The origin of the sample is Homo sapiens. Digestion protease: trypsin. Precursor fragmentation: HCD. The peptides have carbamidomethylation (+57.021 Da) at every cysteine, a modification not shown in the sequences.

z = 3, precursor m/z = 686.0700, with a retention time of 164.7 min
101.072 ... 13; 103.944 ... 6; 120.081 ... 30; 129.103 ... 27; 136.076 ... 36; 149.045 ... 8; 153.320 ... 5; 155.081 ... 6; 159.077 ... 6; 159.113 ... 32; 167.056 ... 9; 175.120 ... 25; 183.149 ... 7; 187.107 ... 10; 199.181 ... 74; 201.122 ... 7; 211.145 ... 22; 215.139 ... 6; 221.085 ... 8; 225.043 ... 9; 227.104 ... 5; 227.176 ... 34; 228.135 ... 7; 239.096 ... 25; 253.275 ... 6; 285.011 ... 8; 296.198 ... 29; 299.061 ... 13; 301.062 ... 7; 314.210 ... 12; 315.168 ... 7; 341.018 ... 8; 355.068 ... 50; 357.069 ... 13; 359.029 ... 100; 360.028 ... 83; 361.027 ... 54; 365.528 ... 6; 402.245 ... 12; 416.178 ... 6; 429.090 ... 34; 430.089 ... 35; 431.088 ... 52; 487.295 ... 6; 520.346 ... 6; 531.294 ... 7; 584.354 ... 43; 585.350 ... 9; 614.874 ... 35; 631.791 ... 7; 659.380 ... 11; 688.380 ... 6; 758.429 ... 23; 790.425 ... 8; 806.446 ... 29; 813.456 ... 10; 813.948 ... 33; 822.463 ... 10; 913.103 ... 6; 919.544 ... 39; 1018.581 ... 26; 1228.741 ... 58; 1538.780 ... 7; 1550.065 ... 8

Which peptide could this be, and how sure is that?
ILSVQGTEPLVLFKEGAVR
Estimated probability: 90%
Other contenders: none

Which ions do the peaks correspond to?
- a2, 199.181
- y11, 1228.741
- y8, 919.544
- y11++, 614.874
- b2, 227.176
- y15-NH3++, 813.948
- imm F, 120.081
- b3-H2O, 296.198
- y7, 806.446
- y1, 175.120
- y14++, 758.429
- imm Q, 101.072
- b3, 314.210
- y4, 402.245
- y6, 659.380
- y15++, 822.463
- y15-H2O++, 813.456
- y5, 531.294
- GAV internal, 228.135
- SVQ internal, 315.168
- QGTE internal, 416.178

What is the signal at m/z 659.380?
m/z 659.380 = y6; the last 6 residues (KEGAVR), charge 1+.

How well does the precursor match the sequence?
A theoretical m/z of 686.0649 puts the error at +7.5 ppm.

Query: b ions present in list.
b2 and b3.